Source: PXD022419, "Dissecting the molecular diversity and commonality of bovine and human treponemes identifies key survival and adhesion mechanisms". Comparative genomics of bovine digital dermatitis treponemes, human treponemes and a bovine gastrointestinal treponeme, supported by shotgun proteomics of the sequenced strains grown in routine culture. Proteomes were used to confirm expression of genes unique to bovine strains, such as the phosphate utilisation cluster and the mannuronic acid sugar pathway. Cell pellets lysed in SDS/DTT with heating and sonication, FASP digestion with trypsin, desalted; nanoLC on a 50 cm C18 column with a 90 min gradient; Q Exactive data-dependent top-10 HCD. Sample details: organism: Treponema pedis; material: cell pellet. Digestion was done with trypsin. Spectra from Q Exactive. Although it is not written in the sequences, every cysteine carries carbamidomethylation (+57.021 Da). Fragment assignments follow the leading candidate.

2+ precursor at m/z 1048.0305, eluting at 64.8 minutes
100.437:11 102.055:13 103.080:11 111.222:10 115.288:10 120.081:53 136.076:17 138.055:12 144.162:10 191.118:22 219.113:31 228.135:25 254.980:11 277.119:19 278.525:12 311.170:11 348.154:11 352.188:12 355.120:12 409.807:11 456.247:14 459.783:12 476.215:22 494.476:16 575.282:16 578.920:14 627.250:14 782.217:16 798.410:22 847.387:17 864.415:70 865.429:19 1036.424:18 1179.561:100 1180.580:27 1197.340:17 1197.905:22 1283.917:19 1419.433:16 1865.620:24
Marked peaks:
mz,ion
864.415,y(8)
1179.561,y(11) +PFA
219.113,b(2) +AF
348.154,b(3) +E
476.215,b(5) +AG
575.282,b(6) +V
847.387,y(8)-NH3
191.118,a(2)
228.135,AGV internal
277.119,FE internal
102.055,immonium E
120.081,immonium F
136.076,immonium Y
Candidate sequences:
1. AFEAGVIDIPFAPSQYNAGK - 0.90
PTMs: none; Monoisotopic mass: 2094.0422 Da; Precursor mass error: +2.0 ppm; Intensity explained: 51%; Protein: Glutamate mutase epsilon subunit (glmE, S6A3L8); Protein positions: 398-417; Order taken from the database: A1-F2, A4-G5, I7-I9, P10-A12, P13-K20